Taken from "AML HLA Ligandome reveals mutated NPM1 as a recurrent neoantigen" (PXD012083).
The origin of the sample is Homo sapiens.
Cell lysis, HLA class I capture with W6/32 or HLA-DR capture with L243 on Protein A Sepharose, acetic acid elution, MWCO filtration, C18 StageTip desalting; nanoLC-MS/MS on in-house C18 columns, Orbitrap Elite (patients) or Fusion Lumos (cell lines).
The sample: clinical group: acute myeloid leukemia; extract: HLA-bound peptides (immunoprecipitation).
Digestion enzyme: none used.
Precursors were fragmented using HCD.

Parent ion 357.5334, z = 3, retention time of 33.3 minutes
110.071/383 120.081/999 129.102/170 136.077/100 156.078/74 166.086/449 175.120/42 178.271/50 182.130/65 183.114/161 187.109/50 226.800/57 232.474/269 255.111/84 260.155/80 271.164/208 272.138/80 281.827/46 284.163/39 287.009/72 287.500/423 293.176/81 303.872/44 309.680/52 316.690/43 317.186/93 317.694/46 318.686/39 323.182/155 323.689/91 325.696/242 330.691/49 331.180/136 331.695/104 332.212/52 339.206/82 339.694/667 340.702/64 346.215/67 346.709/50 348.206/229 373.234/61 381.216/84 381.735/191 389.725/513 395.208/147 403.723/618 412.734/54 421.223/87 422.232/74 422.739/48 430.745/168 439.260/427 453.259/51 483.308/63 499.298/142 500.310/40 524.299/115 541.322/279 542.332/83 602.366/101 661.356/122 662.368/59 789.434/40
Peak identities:
| m/z | ion |
|---|---|
| 166.09 | y1 |
| 272.14 | b2 |
| 541.32 | b4 |
| 271.16 | b4++ |
| 339.69 | b5++ |
| 403.72 | b6++ |
| 453.26 | b7++ |
| 255.11 | b2-NH3 |
| 524.30 | b4-NH3 |
| 661.36 | b5-NH3 |
| 330.69 | b5-H2O++ |
| 331.18 | b5-NH3++ |
| 395.21 | b6-NH3++ |
| 110.07 | imm H |
| 120.08 | imm F |
What it could be:
* DRLRHQVF (0.50)
* DRIRHQVF (0.50)
The I/L forms fit the peaks equally well.
Observed mass: 1069.578 Da